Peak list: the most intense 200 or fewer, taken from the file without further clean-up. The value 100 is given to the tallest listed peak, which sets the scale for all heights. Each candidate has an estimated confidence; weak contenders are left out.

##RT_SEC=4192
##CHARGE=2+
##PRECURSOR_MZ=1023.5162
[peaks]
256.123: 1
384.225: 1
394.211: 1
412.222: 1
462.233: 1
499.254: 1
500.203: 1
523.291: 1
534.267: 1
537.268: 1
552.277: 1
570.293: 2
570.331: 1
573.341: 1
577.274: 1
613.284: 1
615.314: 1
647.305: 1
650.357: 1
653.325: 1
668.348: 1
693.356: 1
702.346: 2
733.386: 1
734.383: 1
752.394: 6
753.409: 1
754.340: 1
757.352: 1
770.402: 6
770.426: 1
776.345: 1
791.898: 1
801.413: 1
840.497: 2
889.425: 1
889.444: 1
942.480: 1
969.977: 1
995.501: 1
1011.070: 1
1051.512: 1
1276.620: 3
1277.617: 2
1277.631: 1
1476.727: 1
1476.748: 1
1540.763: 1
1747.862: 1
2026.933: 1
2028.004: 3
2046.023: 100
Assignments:
y3 +WEK: 462.23
y5 +YE: 754.34
y8 +PVT: 1051.51
y10 +PQ: 1276.62
y12 +TV: 1476.73
b5: 412.22
b6 +S: 499.25
b7 +A: 570.29
b9 +TV: 770.40
b11 +PQ: 995.50
b5-H2O: 394.21
b7-H2O: 552.28
b8-H2O: 653.33
b9-H2O: 752.39
a5: 384.23
precursor: 2046.02
y10 isotope: 1277.62
y10 isotope: 1277.63
First choice: GPGSLSATVPQPVTYEWEK (60%)
Precursor neutral mass: 2045.018 Da

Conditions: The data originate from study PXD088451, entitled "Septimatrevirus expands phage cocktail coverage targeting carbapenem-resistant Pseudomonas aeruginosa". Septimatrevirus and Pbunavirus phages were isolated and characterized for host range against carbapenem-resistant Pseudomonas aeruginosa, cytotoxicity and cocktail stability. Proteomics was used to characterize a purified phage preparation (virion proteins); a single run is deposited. The digest was prepared with trypsin. MS/MS acquired on timsTOF HT.